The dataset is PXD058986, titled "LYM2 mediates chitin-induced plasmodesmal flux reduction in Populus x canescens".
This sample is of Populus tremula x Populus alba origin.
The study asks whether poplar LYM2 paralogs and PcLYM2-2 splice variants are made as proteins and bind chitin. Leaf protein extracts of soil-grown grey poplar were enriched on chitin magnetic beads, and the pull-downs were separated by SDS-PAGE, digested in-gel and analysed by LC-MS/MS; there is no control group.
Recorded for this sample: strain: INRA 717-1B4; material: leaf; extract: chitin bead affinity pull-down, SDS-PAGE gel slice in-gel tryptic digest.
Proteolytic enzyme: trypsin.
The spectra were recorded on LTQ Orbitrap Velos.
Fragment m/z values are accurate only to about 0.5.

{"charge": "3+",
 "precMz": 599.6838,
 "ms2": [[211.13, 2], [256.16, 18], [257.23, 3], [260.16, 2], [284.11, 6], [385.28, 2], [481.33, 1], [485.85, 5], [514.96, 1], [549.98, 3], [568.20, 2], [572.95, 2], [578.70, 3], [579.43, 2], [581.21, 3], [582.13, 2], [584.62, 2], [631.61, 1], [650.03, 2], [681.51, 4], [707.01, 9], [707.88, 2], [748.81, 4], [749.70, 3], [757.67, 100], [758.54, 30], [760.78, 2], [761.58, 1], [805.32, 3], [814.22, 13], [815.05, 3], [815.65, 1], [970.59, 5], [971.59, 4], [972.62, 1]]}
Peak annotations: 256.16: a2, 260.16: y2, 284.11: b2, 385.28: b3, 485.85: y8++, 549.98: y9++, 681.51: b6-H2O, 707.01: y12++, 757.67: y13++, 814.22: y14++, 970.59: y8, 971.59: y8 M+1
Best candidate: (cam)-IITNSIKPELLEELK (85%); else other (15%)
Modifications: carbamidomethylation on the N-terminus
Formula: C81H141N19O26
Monoisotopic mass: 1796.0295 Da
Intensity explained: 70%
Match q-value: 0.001